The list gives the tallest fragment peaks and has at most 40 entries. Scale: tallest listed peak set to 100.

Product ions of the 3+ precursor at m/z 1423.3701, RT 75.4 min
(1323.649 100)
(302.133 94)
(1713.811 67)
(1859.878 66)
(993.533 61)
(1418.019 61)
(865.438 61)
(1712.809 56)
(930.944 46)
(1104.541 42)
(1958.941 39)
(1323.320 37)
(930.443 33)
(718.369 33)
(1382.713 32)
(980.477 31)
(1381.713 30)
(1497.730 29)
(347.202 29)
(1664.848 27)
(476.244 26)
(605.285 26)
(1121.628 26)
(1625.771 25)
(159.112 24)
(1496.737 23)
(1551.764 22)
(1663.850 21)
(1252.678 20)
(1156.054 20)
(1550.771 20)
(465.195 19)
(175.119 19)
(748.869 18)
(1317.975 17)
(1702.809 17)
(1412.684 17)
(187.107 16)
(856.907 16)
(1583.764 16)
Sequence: SVDYPC[Carbamidomethyl]LLRPSYVLSGSAMNVVFSEDEMKKFLEEATR [0.99]
Molecular formula: C188H295N47O60S3
Calculated monoisotopic mass: 4267.0640 Da
Source protein: Carbamoyl-phosphate synthase [ammonia], mitochondrial (CPS1, P31327)
Residues: 1121-1157
Organism: Homo sapiens
Precursor neutral mass: 4267.088 Da
Order not fixed by the main ion series: S1-V2, P5-R9, P10-V13, S15-V21, A35-T36
Ion assignments: 302.133: b3 | 1713.811: y14+i | 1859.878: y15 | 993.533: y8 | 865.438: y7 | 1712.809: y14 | 930.944: y15²⁺+i | 1104.541: b9 | 1958.941: y16 | 930.443: y15²⁺ | 718.369: y6 | 1382.713: y11+i | 1381.713: y11 | 1497.730: y12+i | 347.202: y3 | 1664.848: b14+i | 476.244: y4 | 605.285: y5 | 1121.628: y9 | 1625.771: y13 | 159.112: a2 | 1496.737: y12 | 1551.764: b13+i | 1663.850: b14 | 1252.678: y10 | 1550.771: b13 | 465.195: b4 | 175.119: y1 | 748.869: y12²⁺ | 187.107: b2 | 856.907: y14²⁺

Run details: Organism of origin: Homo sapiens. Sample details: clinical group: histologically normal; time: fetal; material: liver; extract: basic reversed-phase peptide fractionation; method: basic reversed-phase fractionation, LTQ Orbitrap Elite; fraction: 02. Enzyme: trypsin. Ions fragmented via HCD.